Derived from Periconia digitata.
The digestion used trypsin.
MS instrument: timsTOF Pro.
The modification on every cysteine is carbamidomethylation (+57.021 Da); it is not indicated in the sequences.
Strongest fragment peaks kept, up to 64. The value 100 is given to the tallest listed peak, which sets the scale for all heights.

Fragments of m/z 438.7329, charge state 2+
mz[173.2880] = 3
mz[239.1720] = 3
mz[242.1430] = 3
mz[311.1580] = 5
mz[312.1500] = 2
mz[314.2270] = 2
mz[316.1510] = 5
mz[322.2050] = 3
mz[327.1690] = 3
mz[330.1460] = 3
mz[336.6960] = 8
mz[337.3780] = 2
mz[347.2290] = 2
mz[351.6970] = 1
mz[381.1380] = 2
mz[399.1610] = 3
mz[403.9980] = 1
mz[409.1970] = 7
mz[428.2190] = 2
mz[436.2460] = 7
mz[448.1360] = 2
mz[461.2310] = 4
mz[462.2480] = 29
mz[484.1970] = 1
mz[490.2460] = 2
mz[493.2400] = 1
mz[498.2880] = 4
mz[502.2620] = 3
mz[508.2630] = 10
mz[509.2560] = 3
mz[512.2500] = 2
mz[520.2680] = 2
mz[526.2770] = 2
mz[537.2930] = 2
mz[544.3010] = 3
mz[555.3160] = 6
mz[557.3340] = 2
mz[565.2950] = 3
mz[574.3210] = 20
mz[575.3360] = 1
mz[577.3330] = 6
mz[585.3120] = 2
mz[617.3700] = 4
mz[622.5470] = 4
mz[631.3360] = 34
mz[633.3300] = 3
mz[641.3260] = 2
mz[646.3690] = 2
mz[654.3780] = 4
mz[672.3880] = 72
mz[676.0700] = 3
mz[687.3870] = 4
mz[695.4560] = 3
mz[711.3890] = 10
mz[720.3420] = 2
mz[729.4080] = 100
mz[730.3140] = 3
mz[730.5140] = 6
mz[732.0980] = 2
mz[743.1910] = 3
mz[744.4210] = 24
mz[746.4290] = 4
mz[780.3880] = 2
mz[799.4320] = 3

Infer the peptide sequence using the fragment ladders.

From precursor m/z 438.7329 and charge 2+, the neutral mass comes to 875.451 Da.

y ladder as read from the C-terminus, with water plus a proton (19.018) as the base:
y ion 347.2290: +328.2112 = residues not identified by this step
y ion 462.2480: +115.0190 = D
y ion 575.3360: +113.0880 = L/I
y ion 672.3880: +97.0520 = P
y ion 729.4080: +57.0200 = G
Final y -> MH+: 147.05 = F

Result: FGPLD{328.2112}, incomplete where a mass is shown. I and L are not distinguished.

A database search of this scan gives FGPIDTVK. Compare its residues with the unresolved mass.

Gap 328.2112 -> TVK (328.211)
Calculated mass 875.475 Da; observed 875.451 Da.

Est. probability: 90%
Annotated peaks: 336.6960 y_6^2+, 347.2290 y_3, 462.2480 y_4, 512.2500 b_5-18, 557.3340 y_5-18, 575.3360 y_5, 654.3780 y_6-18, 672.3880 y_6, 711.3890 y_7-18, 729.4080 y_7